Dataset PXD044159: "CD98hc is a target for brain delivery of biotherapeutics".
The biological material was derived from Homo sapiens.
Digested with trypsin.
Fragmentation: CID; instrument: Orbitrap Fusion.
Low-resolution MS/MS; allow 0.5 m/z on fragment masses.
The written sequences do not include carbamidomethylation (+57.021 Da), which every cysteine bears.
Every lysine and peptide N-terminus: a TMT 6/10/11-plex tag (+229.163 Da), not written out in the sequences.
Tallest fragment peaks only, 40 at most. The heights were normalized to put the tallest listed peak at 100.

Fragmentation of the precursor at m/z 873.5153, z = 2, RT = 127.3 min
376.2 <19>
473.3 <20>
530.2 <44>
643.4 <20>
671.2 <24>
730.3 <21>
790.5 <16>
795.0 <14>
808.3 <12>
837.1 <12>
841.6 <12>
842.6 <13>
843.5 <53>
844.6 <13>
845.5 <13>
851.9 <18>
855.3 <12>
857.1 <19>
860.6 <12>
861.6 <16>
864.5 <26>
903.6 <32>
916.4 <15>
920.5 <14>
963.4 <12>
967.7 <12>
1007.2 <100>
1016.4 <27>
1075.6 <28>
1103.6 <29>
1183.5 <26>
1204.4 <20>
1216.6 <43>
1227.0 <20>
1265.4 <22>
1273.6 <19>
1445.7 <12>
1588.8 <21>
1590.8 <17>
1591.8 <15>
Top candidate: AGALEGDLFIGPK
Estimated confidence: 65%
Other contenders: AGALEGDIFIGPK, 35%
The I/L forms fit the peaks equally well.
Measured neutral mass: 1745.016 Da
Assignments, assuming the first:
376.2 <19> [y(1)]
473.3 <20> [y(2)]
530.2 <44> [y(3)]
643.4 <20> [y(4)]
671.2 <24> [b(5)]
730.3 <21> [?]
790.5 <16> [y(5)]
795.0 <14> [?]
808.3 <12> [?]
837.1 <12> [?]
841.6 <12> [?]
842.6 <13> [?]
843.5 <53> [b(7)]
844.6 <13> [b(7) M+1]
845.5 <13> [?]
851.9 <18> [?]
855.3 <12> [?]
857.1 <19> [?]
860.6 <12> [?]
861.6 <16> [?]
864.5 <26> [precursor-H2O^2+]
903.6 <32> [y(6)]
916.4 <15> [?]
920.5 <14> [?]
963.4 <12> [?]
967.7 <12> [?]
1007.2 <100> [?]
1016.4 <27> [?]
1075.6 <28> [y(8)]
1103.6 <29> [b(9)]
1183.5 <26> [?]
1204.4 <20> [?]
1216.6 <43> [b(10)]
1227.0 <20> [?]
1265.4 <22> [?]
1273.6 <19> [b(11)]
1445.7 <12> [y(12)]
1588.8 <21> [?]
1590.8 <17> [?]
1591.8 <15> [?]